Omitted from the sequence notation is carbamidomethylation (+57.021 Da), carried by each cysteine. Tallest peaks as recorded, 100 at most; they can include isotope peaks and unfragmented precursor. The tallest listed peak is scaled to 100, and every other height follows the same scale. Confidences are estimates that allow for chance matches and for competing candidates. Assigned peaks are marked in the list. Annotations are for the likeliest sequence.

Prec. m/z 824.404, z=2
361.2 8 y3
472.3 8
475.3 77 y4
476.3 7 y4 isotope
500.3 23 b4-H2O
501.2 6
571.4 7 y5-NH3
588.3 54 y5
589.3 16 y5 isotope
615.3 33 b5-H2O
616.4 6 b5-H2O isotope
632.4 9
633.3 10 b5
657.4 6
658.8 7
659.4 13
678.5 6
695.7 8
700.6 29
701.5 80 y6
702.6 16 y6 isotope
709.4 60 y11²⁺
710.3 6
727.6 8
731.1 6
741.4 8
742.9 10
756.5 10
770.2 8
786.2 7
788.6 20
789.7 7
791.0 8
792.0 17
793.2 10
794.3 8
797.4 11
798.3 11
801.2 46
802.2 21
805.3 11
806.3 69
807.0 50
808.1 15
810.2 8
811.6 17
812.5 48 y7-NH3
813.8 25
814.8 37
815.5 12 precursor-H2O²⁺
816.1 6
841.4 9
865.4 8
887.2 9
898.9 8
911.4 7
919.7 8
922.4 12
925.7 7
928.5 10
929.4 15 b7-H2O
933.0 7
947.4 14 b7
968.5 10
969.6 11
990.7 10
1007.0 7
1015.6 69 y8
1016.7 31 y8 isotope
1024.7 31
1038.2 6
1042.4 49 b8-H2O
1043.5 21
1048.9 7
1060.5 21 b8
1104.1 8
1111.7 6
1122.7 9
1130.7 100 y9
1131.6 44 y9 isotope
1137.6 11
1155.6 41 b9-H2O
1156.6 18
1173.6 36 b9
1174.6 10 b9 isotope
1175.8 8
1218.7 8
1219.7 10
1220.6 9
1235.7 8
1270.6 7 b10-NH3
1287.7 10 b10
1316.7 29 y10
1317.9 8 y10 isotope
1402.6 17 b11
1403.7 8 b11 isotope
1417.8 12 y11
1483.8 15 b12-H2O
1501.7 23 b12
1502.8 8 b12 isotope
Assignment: ETTWDWQLLNDVK
Confidence: almost certain
PTMs: none | Chemical formula: C75H110N18O24 | Monoisotopic mass: 1646.7940 Da | Matched intensity: 55% | Bonds covered: 10 of 12 | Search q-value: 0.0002 | From protein: Endoplasmin homolog (KP509_32G055000, A0A8T2QTH4) | Protein positions: 327-339 | Protein's organism: Ceratopteris richardii | Neutral mass: 1646.793 Da | Stretches of unproven order: E1-T2, W6-Q7

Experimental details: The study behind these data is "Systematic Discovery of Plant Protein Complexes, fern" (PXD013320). The sample was prepared from Ceratopteris richardii. Recorded for this sample: run type: fraction series; material: frond extract; extract: native extract, size exclusion chromatography. The peptides come from proteins digested with trypsin. Data acquired on Orbitrap Fusion. Fragment tolerance: 0.5 m/z.